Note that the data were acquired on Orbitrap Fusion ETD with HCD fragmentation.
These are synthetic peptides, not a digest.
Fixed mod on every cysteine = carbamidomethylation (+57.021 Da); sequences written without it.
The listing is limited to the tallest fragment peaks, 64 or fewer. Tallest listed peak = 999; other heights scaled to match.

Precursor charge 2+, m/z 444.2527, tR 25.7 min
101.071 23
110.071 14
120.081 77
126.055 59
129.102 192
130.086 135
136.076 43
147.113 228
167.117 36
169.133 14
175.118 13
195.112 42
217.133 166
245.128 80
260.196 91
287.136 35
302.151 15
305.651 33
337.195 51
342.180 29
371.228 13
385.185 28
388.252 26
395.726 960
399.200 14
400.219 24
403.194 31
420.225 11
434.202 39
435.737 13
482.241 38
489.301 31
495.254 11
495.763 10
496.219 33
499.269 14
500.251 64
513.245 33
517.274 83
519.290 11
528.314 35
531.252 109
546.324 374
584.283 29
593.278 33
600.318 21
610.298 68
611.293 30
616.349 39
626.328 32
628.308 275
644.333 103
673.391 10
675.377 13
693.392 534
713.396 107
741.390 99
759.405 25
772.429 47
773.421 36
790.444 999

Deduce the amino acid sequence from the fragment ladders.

The neutral mass is 886.491 Da for the 2+ precursor at m/z 444.2527.

The y series is read from the C-terminus and starts from water plus a proton (19.018):
y1 147.113: +128.095 = K
y2 260.196: +113.083 = L/I
y3 388.252: +128.056 = Q
y4 489.301: +101.049 = T
y5 546.324: +57.023 = G
y6 693.392: +147.068 = F
y7 790.444: +97.052 = P
Last y ion to whole peptide (MH+): 97.05 = P

b series (read from the N-terminus; start 1.007, a proton):
b2 195.112: +194.105 = perhaps P + P
b3 342.180: +147.068 = F
b4 399.200: +57.020 = G
b5 500.251: +101.051 = T
b6 628.308: +128.057 = Q
b7 741.390: +113.082 = L/I
From the end of the b ladder to the whole peptide (MH+, less water): 128.10 = K

Peptide: PPFGTQIK | calculated mass: 886.491 Da. These steps cannot tell L from I.

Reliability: secure
Fragment assignments:
* 101.071 = immonium Q
* 120.081 = immonium F
* 129.102 = y1-H2O
* 130.086 = y1-NH3
* 147.113 = y1
* 167.117 = a2
* 195.112 = b2
* 217.133 = int(PF-CO)
* 245.128 = int(PF)
* 260.196 = y2
* 287.136 = int(GTQ)
* 302.151 = int(PFG)
* 342.180 = b3
* 371.228 = y3-NH3
* 388.252 = y3
* 395.726 = y7^2
* 399.200 = b4
* 400.219 = int(GTQI)
* 403.194 = int(PFGT)
* 434.202 = int(FGTQ)
* 435.737 = precursor-NH3^2
* 482.241 = b5-H2O
* 489.301 = y4
* 500.251 = b5
* 528.314 = y5-H2O
* 531.252 = int(PFGTQ)
* 546.324 = y5
* 600.318 = a6
* 610.298 = b6-H2O
* 611.293 = b6-H2O M+1
* 628.308 = b6
* 644.333 = int(PFGTQI)
* 675.377 = y6-H2O
* 693.392 = y6
* 713.396 = a7
* 741.390 = b7
* 772.429 = y7-H2O
* 773.421 = y7-NH3
* 790.444 = y7